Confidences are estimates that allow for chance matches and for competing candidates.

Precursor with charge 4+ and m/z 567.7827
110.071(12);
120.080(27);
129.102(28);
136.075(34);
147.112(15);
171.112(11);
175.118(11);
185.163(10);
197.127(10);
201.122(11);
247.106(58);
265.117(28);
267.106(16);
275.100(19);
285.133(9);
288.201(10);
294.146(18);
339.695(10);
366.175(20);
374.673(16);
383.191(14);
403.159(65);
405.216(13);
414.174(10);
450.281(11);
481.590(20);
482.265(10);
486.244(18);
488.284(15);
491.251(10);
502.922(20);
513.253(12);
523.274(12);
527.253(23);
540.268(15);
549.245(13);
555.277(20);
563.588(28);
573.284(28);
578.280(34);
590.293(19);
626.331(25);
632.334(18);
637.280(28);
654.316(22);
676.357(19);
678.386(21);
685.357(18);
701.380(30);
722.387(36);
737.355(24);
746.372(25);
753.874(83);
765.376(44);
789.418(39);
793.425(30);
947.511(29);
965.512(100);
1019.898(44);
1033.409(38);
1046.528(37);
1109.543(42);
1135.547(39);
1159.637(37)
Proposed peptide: EYQIVEHFLGSSLKDEVM[Oxidation]K [probable, 90%]
Modifications: oxidation on M18
Formula: C101H158N24O33S
Theoretical neutral mass: 2267.1144 Da
Precursor error: -5.6 ppm
Matched intensity: 40%
Cleavages seen: 7 of 18
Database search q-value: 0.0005
Neutral mass: 2267.102 Da
Order not fixed by the main ion series: E1-E6, F8-L9, G10-L13, D15-V17
Peaks accounted for: [(110.071, "immonium H"), (120.080, "immonium F"), (129.102, "y1-H2O"), (136.075, "immonium Y"), (147.112, "y1"), (265.117, "a2"), (275.100, "b2-H2O"), (294.146, "y2"), (366.175, "VEH internal"), (374.673, "y6-NH3^2+"), (383.191, "y6^2+"), (403.159, "b3-H2O"), (414.174, "EHF internal"), (502.922, "y13^3+"), (523.274, "y10-CH4SO^2+"), (555.277, "y10^2+"), (573.284, "y5-CH4SO"), (637.280, "y5"), (676.357, "y12-H2O^2+"), (685.357, "y12^2+"), (701.380, "y6-CH4SO"), (753.874, "y13^2+"), (765.376, "y6"), (1109.543, "y10")]

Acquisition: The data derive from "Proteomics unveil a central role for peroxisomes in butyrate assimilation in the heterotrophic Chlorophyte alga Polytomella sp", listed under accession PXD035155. Origin (species): Polytomella sp. SAG 198.80. Experimental condition: strain: SAG 198.80; material: cells; medium: HAP medium with acetate (1 gC/L); time: exponential growth phase. The protease here was trypsin. The spectra were recorded on Q Exactive HF.